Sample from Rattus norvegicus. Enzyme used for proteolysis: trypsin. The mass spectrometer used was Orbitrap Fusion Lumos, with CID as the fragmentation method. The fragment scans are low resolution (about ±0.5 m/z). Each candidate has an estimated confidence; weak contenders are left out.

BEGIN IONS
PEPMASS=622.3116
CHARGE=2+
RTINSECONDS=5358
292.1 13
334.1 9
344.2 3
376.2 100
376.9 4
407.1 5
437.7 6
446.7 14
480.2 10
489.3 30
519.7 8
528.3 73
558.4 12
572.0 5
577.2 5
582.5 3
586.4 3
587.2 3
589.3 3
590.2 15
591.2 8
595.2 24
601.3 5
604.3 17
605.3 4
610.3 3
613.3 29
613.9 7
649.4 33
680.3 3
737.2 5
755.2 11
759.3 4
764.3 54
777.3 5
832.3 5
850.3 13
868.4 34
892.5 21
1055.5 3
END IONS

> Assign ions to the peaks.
{"y1": 376.2, "y2": 489.3, "y3": 649.4, "y4": 764.3, "y5": 892.5, "y5^2+": 446.7, "y6": 1055.5, "y6^2+": 528.3, "b4": 480.2, "b5": 595.2, "b6": 755.2, "b7": 868.4, "y5-18^2+": 437.7, "b3-18": 334.1, "b5-18": 577.2, "b6-18": 737.2, "b7-18": 850.3, "parent-18^2+": 613.3}

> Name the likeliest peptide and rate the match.
TSYQDC[Carbamidomethyl]IK[TMT6plex]
Certainty: firm

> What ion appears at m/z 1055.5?
The signal at m/z 1055.5 corresponds to y6, namely the last 6 residues (YQDCIK), charge 1+.

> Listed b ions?
b4, b5, b6 and b7.

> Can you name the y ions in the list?
y1, y2, y3, y4, y5 and y6.

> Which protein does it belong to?
Serotransferrin (Tf, P12346), residues 62 to 69; it is shared, with other genes numbering 1.